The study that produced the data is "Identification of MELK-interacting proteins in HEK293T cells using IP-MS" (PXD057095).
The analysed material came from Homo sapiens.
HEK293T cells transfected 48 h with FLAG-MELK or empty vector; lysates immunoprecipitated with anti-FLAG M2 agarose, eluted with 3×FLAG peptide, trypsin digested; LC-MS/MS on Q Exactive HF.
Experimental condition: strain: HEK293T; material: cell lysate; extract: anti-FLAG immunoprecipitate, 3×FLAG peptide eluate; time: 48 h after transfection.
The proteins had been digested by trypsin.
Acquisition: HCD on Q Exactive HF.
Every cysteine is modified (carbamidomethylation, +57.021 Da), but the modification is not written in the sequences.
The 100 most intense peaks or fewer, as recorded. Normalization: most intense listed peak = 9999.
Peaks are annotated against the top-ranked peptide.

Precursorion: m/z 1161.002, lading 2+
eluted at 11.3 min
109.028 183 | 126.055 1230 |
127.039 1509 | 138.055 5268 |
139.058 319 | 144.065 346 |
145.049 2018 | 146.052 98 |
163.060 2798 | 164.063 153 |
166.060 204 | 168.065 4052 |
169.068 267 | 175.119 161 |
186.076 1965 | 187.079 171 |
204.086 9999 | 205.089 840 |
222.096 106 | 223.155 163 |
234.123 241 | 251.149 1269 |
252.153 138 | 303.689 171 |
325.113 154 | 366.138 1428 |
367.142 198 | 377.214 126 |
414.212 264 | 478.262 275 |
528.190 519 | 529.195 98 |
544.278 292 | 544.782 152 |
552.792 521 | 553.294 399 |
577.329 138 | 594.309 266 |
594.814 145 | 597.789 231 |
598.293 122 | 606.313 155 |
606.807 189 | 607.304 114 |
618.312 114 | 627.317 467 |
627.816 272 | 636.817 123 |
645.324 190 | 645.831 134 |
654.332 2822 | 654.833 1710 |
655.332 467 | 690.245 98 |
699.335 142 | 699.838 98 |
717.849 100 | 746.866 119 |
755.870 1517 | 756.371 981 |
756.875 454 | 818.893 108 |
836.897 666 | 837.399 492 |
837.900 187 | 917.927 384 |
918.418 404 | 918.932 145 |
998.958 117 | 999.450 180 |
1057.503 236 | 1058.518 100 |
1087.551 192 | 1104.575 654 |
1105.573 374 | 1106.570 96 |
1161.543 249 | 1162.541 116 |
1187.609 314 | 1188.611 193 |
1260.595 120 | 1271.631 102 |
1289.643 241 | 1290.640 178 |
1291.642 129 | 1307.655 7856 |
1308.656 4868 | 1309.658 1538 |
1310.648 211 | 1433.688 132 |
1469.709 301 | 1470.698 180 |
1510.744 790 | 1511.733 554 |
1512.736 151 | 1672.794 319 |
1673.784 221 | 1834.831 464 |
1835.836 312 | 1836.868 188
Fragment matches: 204.086 HexNAc | 1307.655 Y1 | 138.055 HexNAc fragment | 1308.656 Y1 13C | 168.065 HexNAc-2H2O | 654.332 Y1^2 | 186.076 HexNAc-H2O | 654.833 Y1^2 13C | 1309.658 Y1 13C2 | 755.870 Y2^2 | 366.138 HexHexNAc | 251.149 b2 | 756.371 Y2^2 13C | 205.089 HexNAc 13C | 1510.744 Y2 | 836.897 Y3^2 | 1104.575 Y0 | 552.792 Y0^2 | 528.190 Hex2HexNAc | 837.399 Y3^2 13C | 627.317 b5 | 655.332 Y1^2 13C2 | 1834.831 Y4 | 756.875 Y2^2 13C2 | 553.294 Y0^2 13C | 917.927 Y4^2 | 1105.573 Y0 13C | 144.065 HexNAc fragment | 139.058 HexNAc fragment 13C | 1672.794 Y3 | 1835.836 Y4 13C | 478.262 y4 | 169.068 HexNAc-2H2O 13C | 414.212 b3 | 1673.784 Y3 13C | 367.142 HexHexNAc 13C | 837.900 Y3^2 13C2 | 187.079 HexNAc-H2O 13C | 223.155 a2 | 175.119 y1 | 577.329 y5 | 252.153 b2 13C | 377.214 y3 | 998.958 Y5^2 | 529.195 Hex2HexNAc 13C | 1106.570 Y0 13C2
Candidate sequences:
1. LHYN[+1216.4229]VTTTR (90%)
Elemental formula: C94H153N17O50
Cleavages seen: 6 of 8
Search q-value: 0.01
Species: Homo sapiens
Measured neutral mass: 2319.989 Da